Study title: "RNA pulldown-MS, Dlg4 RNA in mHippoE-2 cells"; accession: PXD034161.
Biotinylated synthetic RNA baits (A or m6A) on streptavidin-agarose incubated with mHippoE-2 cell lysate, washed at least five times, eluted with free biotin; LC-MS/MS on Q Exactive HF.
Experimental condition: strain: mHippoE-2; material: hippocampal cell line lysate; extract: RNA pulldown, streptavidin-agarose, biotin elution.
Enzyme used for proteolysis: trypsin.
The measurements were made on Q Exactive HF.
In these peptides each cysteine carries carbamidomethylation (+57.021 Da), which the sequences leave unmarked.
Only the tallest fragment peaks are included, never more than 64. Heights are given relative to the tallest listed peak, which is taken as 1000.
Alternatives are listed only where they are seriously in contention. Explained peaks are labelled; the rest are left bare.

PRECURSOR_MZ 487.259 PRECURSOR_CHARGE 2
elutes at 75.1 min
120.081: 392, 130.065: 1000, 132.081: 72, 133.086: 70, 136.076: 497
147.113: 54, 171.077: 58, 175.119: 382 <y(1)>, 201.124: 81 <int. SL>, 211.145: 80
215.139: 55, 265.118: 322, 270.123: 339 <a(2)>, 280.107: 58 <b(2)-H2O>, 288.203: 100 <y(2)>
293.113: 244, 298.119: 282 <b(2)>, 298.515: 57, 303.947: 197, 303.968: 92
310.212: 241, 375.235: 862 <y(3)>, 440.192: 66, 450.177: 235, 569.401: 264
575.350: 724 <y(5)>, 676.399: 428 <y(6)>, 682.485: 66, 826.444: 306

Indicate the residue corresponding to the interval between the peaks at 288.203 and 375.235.
Gap of 87.032 observed, consistent with residue mass 87.032 for serine (S).

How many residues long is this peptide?
Residues: 8.

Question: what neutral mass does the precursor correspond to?
972.503 Da, the result of (m/z minus 1.00728) times 2.

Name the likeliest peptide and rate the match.
[-17.0265]-QWTSLSLR (confidence 99%)

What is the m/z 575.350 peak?
m/z 575.350 is y(5): the last 5 residues (SLSLR), charge 1+.

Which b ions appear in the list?
b2.

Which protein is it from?
LIM domain and actin-binding protein 1 (Lima1, Q9ERG0), residues 10 to 17.

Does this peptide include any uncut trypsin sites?
No, none.